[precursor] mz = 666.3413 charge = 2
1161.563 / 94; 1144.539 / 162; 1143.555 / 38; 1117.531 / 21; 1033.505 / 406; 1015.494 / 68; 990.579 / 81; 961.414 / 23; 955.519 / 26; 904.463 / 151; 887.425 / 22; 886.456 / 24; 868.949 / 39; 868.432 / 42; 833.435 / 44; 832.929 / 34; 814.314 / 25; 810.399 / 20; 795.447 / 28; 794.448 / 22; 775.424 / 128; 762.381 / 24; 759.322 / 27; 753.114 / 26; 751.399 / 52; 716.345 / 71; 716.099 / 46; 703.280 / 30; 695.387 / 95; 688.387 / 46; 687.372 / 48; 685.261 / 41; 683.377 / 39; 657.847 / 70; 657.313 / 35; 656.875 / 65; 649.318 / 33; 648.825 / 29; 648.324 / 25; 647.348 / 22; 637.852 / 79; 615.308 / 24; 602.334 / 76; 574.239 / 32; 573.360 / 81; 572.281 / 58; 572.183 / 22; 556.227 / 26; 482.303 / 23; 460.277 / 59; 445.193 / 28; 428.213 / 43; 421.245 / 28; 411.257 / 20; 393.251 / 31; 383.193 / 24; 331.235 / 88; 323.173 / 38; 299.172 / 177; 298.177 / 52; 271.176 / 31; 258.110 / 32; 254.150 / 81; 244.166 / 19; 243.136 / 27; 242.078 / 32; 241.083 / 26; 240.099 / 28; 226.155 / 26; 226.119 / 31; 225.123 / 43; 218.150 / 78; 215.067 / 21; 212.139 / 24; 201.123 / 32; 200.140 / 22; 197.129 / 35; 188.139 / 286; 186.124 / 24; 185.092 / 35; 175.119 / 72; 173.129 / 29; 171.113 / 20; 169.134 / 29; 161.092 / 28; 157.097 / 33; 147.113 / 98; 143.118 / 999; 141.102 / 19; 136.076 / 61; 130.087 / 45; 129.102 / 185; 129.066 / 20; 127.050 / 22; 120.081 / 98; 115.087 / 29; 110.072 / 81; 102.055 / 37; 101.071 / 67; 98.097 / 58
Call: [Carbamidomethyl]-LQEESDLELAK
Match confidence: 85%
Mass error: +4.8 ppm | Share of listed intensity explained: 54% | From protein: Eukaryotic translation initiation factor 3 subunit J (EIF3J, O75822) | Measured neutral mass: 1330.668 Da
Fragment matches: immonium Q (101.071), immonium E (102.055), y1-H2O (129.102), y1-NH3 (130.087), a1 (143.118), y1 (147.113), b1 (171.113), y2-H2O (200.140), y2-NH3 (201.123), y2 (218.150), int. LE-H2O (225.123), int. QE-H2O (240.099), int. LE (243.136), int. QE (258.110), a2 (271.176), b2 (299.172), y3 (331.235), b3 (428.213), int. ESDL (445.193), y4 (460.277), y10-H2O++ (572.281), y5 (573.360), y6 (688.387), b6 (759.322), y7 (775.424), y8-H2O (886.456), y8 (904.463), y9-H2O (1015.494), y9 (1033.505), y10-H2O (1143.555), y10-NH3 (1144.539), y10 (1161.563)

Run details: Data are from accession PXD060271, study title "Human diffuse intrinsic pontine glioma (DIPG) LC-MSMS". This one is from Homo sapiens. Sample details: material: cells; extract: anti-Flag immunoprecipitation. The digesting enzyme was trypsin. The fragmentation method was HCD, and the measurements were made on Q Exactive HF.